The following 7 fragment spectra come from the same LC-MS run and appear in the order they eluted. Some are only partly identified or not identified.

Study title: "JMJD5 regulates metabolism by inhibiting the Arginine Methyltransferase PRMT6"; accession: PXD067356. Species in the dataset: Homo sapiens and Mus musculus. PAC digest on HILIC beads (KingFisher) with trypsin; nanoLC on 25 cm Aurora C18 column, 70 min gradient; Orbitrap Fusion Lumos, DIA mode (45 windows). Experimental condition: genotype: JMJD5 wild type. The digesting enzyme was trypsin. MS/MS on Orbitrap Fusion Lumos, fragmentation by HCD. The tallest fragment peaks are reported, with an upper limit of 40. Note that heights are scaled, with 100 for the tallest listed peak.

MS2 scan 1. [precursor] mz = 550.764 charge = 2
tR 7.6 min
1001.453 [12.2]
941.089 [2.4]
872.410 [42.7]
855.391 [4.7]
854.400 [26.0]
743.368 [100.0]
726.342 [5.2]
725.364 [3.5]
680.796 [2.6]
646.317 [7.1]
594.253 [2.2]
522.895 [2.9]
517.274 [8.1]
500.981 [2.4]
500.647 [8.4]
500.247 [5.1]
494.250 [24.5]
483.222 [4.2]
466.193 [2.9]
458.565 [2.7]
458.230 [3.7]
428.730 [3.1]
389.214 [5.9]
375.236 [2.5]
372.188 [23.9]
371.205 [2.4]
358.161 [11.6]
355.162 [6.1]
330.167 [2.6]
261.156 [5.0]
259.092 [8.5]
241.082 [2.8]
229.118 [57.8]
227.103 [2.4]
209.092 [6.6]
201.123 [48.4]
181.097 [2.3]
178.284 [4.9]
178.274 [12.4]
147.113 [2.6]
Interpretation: VEEPEQQNK, 99%
Mods: none
Calculated mass: 1099.5146 Da
Bonds covered: 8 of 8
Fragment assignments: y1 147.113, a2 201.123, internal-EP-18 209.092, internal-EP 227.103, b2 229.118, internal-EE-18 241.082, internal-EE 259.092, y2 261.156, a3 330.167, internal-PEQ 355.162, b3 358.161, y3-18 371.205, y6^2+ 372.188, y3 389.214, internal-PEQQ 483.222, y4-17 500.247, y4 517.274, y5 646.317, y6-18 725.364, y6-17 726.342, y6 743.368, y7-18 854.400, y7-17 855.391, y7 872.410, y8 1001.453

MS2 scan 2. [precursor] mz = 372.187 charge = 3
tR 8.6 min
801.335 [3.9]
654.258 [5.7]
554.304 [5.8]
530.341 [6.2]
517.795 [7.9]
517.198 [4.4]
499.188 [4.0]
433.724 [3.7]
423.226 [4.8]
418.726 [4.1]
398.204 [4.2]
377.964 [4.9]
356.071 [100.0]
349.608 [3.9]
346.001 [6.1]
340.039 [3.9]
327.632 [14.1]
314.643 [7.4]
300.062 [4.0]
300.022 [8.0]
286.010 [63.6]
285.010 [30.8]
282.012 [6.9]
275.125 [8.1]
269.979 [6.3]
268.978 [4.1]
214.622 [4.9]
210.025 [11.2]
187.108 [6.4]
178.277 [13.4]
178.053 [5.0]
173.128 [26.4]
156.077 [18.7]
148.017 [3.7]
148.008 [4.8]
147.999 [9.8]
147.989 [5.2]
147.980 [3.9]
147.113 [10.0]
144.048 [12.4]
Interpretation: SLSGSEGNHVK, 60%
Fragment assignments: y1 147.113, a2 173.128, y5 554.304

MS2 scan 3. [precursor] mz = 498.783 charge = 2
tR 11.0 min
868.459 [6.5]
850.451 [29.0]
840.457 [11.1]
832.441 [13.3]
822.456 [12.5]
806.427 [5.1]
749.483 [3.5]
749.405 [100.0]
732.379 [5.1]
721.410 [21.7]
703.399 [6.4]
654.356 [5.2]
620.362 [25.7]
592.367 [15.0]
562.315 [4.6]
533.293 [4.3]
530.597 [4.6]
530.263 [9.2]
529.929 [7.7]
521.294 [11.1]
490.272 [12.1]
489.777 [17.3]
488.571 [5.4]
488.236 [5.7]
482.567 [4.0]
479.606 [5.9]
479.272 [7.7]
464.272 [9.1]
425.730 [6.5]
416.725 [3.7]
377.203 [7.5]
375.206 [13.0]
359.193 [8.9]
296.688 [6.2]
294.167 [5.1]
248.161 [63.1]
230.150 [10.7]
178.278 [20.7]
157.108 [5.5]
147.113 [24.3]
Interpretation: RHGLGVETK, 99%
Mods: none
Calculated mass: 995.5512 Da
Bonds covered: 7 of 8
Fragment assignments: y1 147.113, y2-18 230.150, y2 248.161, b2 294.167, y3-18 359.193, b7^2+ 375.206, y3 377.203, b8-18^2+ 416.725, b8^2+ 425.730, b4 464.272, prec-18^2+ 489.777, prec-17^2+ 490.272, b5 521.294, y5 533.293, a6 592.367, b6 620.362, y7 703.399, a7 721.410, b7-17 732.379, b7 749.405, a8 822.456, b8-18 832.441, y8 840.457, b8 850.451

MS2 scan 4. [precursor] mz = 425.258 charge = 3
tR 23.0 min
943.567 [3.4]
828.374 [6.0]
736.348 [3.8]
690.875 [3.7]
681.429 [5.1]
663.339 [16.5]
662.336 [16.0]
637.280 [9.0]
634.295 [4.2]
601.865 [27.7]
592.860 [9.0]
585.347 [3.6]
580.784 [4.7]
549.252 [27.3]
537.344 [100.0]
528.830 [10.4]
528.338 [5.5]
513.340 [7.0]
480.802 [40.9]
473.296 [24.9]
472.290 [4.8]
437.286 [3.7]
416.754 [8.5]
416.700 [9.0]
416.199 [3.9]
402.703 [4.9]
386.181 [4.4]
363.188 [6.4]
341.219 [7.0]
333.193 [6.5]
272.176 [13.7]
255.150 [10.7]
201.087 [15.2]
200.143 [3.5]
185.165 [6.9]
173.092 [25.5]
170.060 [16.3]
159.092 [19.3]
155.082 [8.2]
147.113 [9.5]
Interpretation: AEISTTRLRVK, 99%
Mods: none
Calculated mass: 1272.7514 Da
Bonds covered: 5 of 10
Fragment assignments: y1 147.113, a2 173.092, b2 201.087, y7^2+ 437.286, y8-17^2+ 472.290, y8^2+ 480.802, y9-18^2+ 528.338, y9-17^2+ 528.830, y9^2+ 537.344, y10-18^2+ 592.860, y10^2+ 601.865, y8-17 943.567

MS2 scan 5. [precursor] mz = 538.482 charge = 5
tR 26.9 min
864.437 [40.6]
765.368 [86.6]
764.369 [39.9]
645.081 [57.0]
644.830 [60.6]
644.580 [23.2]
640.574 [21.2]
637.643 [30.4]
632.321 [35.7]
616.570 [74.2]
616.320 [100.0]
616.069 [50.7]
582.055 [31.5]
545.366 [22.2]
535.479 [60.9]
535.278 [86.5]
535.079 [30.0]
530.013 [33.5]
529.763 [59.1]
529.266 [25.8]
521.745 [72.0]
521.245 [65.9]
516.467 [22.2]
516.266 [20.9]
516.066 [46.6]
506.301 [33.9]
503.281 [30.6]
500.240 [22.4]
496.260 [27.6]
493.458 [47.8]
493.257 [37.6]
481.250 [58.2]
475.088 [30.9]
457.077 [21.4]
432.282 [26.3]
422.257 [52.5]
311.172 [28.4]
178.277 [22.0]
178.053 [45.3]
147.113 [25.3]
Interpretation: INHEGEVNRARYMPQNPHIIATK, 60%
Fragment assignments: y1 147.113, y4 432.282, prec-17^5+ 535.079, prec-17^5+ isotope 535.278, prec-17^5+ 2nd isotope 535.479, y5 545.366

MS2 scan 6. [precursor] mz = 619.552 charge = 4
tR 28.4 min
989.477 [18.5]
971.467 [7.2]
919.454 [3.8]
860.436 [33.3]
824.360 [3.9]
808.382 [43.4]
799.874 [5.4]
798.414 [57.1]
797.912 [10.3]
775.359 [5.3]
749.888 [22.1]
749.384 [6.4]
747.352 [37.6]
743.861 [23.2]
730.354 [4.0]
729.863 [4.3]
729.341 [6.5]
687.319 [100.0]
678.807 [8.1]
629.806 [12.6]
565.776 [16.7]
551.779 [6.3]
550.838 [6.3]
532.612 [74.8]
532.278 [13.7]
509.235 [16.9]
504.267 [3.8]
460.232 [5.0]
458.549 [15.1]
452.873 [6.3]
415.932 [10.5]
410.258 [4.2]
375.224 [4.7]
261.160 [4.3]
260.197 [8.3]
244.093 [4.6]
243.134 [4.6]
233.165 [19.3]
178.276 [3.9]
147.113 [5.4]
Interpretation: SHQREHQNIQDLEIENEDLK, 99%
Mods: none
Calculated mass: 2474.1786 Da
Bonds covered: 13 of 19
Fragment assignments: y1 147.113, internal-LE 243.134, internal-QD 244.093, y2 260.197, y3 375.224, b11^3+ 458.549, y4 504.267, b8^2+ 509.235, y9^2+ 551.779, b9^2+ 565.776, b10^2+ 629.806, b11-17^2+ 678.807, b11^2+ 687.319, y6-18 729.341, y12^2+ 729.863, b12^2+ 743.861, y6 747.352, b6 775.359, b13-17^2+ 799.874, b13^2+ 808.382, y7 860.436, y15^2+ 919.454, y8-18 971.467, y8 989.477

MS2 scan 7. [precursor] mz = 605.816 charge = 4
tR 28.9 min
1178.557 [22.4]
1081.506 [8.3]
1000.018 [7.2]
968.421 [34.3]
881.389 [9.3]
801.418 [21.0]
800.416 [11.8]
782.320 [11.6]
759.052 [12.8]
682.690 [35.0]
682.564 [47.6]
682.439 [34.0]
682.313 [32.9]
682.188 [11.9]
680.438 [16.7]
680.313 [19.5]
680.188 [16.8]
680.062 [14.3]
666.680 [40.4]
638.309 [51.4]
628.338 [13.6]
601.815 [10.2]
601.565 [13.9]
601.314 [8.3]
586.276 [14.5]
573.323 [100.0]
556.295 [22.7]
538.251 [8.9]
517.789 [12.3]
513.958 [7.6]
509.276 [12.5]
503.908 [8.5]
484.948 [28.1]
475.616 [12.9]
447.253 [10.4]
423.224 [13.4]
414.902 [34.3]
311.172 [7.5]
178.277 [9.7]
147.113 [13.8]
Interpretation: TRRLSSASTGKPPLSVEDDFEK, 90%
Mods: none
Calculated mass: 2419.2343 Da
Bonds covered: 10 of 21
Fragment assignments: y1 147.113, b12^3+ 414.902, y3 423.224, b13^3+ 447.253, b14^3+ 484.948, b10^2+ 509.276, b15^3+ 513.958, y4 538.251, b11^2+ 573.323, prec-18^4+ 601.314, prec-17^4+ 601.565, prec-17^4+ isotope 601.815, b18^3+ 628.338, y11^2+ 638.309, b19^3+ 666.680, y6 782.320, y7 881.389, y8 968.421, y9 1081.506, y10 1178.557